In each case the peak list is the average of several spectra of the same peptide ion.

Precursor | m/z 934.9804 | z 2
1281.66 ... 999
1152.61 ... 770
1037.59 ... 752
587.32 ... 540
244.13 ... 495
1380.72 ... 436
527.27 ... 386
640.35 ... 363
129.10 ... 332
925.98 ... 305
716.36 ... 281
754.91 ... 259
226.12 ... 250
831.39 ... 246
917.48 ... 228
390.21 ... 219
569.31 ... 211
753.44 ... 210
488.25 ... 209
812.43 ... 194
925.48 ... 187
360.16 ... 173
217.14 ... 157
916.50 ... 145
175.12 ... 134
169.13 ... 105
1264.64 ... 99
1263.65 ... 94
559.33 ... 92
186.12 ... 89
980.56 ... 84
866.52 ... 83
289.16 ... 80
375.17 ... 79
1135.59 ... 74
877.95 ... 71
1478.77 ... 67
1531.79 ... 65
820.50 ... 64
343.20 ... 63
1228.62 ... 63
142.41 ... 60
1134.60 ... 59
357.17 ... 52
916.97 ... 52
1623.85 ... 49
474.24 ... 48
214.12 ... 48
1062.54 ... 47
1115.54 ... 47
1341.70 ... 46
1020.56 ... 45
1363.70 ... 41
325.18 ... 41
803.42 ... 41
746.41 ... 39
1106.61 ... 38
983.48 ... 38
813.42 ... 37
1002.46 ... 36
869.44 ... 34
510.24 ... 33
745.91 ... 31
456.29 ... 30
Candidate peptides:
  LMDKVEN[+0.9840]GN[+0.9840]IILHTNR - 0.99
Modified residues: deamidation on N7 and deamidation on N9
Intensity explained: 39%
Bond coverage: 12 of 15
Protein's organism: Escherichia coli
Fragment matches:
175.12 y1
217.14 a2
289.16 y2
343.20 internal-DKV
360.16 b3
375.17 internal-MDK
390.21 y3
474.24 internal-MDKV
488.25 b4
510.24 y4-NH3
527.27 y4
559.33 a5
569.31 b5-H2O
587.32 b5
640.35 y5
716.36 b6
746.41 y13-H2O^2+
753.44 y6
831.39 b7
866.52 y7
925.98 precursor-H2O^2+
1020.56 y9-H2O
1135.59 y10-H2O
1264.64 y11-H2O
1363.70 y12-H2O

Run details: Material from Escherichia coli was analysed. Fragmentation was carried out by HCD.